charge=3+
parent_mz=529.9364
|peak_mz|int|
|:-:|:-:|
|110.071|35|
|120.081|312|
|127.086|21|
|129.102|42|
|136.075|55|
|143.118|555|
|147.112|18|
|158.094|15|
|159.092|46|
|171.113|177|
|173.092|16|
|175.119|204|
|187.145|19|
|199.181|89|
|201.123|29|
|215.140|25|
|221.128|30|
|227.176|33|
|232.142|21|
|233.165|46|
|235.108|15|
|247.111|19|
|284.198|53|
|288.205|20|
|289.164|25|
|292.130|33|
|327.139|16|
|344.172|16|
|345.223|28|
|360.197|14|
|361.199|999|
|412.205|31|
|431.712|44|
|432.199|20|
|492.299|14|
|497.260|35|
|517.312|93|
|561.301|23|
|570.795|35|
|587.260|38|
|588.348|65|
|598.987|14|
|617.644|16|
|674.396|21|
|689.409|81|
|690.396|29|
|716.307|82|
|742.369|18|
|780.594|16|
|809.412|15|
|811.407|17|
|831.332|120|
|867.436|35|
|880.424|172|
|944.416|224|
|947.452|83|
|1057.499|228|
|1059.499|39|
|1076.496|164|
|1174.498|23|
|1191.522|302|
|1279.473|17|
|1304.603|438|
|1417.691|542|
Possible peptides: {"GLLLDEWREDWR": "firm"}
Modifications: none; Molecular formula: C72H106N20O21; Monoisotopic mass: 1586.7841 Da; Bond coverage: 7 of 11; Measured neutral mass: 1586.787 Da; Stretches of unproven order: G1-L2, W7-D10
Peak annotations: 143.12 a2; 158.09 y1-NH3; 159.09 imm W; 171.11 b2; 175.12 y1; 199.18 internal-LL-CO; 227.18 internal-LL; 284.20 b3; 344.17 y2-NH3; 361.20 y2; 587.26 y4-H2O; 947.45 y6; 1076.50 y7; 1174.50 y8-NH3; 1191.52 y8; 1304.60 y9; 1417.69 y10

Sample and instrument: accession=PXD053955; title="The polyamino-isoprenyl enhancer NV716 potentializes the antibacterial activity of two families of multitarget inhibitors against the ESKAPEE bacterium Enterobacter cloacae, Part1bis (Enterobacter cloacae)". Organism(s): Enterobacter cloacae. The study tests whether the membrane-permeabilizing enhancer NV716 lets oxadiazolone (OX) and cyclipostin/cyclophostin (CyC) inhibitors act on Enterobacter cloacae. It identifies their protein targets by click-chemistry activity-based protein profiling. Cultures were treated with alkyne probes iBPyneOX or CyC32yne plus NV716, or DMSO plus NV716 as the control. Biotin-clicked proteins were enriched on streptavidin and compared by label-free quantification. Recorded for this sample: strain: ATCC 23355; material: cell lysate; extract: streptavidin enrichment of click-labelled proteins. Peptides were generated by digestion with trypsin. Spectra from Q Exactive Plus. The peak lists were processed by MaxQuant, which moves fragments of known charge to their 1+ m/z.